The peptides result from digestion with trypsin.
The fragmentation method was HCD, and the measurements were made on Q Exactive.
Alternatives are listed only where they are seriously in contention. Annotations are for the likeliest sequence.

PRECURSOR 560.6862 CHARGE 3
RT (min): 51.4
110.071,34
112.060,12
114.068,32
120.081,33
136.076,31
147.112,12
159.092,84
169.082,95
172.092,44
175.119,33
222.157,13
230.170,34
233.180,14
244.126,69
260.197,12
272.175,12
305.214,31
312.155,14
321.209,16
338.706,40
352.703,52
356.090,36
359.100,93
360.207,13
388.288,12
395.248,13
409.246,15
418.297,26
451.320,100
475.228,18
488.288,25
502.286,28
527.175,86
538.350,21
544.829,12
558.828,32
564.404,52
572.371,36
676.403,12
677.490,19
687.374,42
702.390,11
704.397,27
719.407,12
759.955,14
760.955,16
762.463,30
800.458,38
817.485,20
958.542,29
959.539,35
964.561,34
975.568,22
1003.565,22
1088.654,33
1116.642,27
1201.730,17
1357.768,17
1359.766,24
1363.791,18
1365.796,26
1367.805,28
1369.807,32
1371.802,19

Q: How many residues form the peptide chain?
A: 8 residues in total.

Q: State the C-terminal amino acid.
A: K = lysine.

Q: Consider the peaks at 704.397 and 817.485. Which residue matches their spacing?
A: The gap amounts to 113.088; the matching residue is leucine or isoleucine (L/I) at residue mass 113.084.

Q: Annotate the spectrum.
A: W immonium at 159.092; whole tag at 305.214; b3^2+ at 352.703; b4^2+ at 409.246; y1 at 451.320; b5^2+ at 502.286; b6^2+ at 558.828; y2 at 564.404; a3 at 676.403; y3 at 677.490; b3-17 at 687.374; b3 at 704.397; b4-17 at 800.458; b4 at 817.485; a5 at 975.568; b5 at 1003.565; a6 at 1088.654; b6 at 1116.642; y7-18 at 1201.730

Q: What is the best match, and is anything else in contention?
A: (tmtpro)-RNEIWLLK(tmtpro) (prob. 99%)